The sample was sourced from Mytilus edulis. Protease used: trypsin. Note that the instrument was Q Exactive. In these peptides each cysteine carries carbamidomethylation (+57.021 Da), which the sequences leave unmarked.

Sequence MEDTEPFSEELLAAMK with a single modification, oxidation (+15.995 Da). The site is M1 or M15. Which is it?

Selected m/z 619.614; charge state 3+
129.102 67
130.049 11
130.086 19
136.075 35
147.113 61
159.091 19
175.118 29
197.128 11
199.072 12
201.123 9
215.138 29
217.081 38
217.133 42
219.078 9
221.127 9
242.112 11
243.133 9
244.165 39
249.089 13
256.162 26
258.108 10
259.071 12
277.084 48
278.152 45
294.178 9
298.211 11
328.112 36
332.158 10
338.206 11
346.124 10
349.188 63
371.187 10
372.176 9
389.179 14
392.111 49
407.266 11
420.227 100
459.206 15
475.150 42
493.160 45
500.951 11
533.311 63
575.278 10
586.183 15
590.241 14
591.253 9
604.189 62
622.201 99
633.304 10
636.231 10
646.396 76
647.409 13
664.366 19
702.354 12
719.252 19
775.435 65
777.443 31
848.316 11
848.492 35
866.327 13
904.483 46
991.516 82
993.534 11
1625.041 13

Position of the modification: M1. Written out: M(ox)EDTEPFSEELLAAMK. y4 at 420.227, b5 at 622.201 and y9 at 991.516 can be explained by M1 but not by M15.

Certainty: 0.99
Annotated peaks: y1-H2O = 129.102, y1-NH3 = 130.086, y1 = 147.113, int. DT-H2O = 199.072, int. EL-CO = 215.138, int. DT = 217.081, int. EL = 243.133, a2 = 249.089, int. LAA = 256.162, b2-H2O = 259.071, b2 = 277.084, y2 = 278.152, int. LLA = 298.211, b3-CH4SO = 328.112, int. PFS = 332.158, int. EDT = 346.124, y3 = 349.188, int. EEL = 372.176, b3 = 392.111, y4 = 420.227, int. SEEL = 459.206, b4-H2O = 475.150, b4 = 493.160, y5 = 533.311, int. PFSEE = 590.241, b5-H2O = 604.189, b5 = 622.201, y6 = 646.396, b6 = 719.252, y7 = 775.435, b7-H2O = 848.316, b7 = 866.327, y8 = 904.483, y9 = 991.516